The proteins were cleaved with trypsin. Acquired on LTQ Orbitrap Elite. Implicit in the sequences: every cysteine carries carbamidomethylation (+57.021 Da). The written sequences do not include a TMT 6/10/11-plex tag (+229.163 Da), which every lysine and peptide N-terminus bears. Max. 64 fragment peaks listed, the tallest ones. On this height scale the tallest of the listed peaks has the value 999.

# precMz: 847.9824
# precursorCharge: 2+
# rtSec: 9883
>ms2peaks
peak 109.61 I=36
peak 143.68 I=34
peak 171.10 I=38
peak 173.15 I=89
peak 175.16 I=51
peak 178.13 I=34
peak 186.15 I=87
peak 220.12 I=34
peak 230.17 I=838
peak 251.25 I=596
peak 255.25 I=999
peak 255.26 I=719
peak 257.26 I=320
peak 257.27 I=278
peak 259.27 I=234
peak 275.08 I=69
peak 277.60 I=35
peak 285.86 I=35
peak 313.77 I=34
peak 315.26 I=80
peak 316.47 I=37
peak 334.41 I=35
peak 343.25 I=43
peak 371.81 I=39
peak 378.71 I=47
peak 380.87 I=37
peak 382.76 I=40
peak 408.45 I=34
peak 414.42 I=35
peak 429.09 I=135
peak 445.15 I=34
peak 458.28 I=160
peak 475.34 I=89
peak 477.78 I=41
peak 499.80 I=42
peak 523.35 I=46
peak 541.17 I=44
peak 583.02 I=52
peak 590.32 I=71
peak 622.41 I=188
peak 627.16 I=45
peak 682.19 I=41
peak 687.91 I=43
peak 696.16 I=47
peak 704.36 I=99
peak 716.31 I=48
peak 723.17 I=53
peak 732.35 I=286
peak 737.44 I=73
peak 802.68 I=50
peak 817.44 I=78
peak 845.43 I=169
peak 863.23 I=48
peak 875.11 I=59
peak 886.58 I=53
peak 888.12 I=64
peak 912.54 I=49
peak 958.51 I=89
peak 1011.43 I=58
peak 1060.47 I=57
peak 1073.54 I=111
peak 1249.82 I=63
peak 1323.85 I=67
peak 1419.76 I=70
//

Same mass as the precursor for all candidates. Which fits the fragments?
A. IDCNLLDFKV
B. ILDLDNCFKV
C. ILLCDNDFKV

Option A: IDCNLLDFKV. Totals of matched b and y ions: 9 for A, 4 for B and 6 for C.

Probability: 99%
Matched peaks: cleaved tag at 230.17, a1 at 315.26, b1 at 343.25, b2 at 458.28, y2 at 475.34, a3 at 590.32, y3 at 622.41, a4 at 704.36, b4 at 732.35, y4 at 737.44, a5 at 817.44, b5 at 845.43, b6 at 958.51, b7 at 1073.54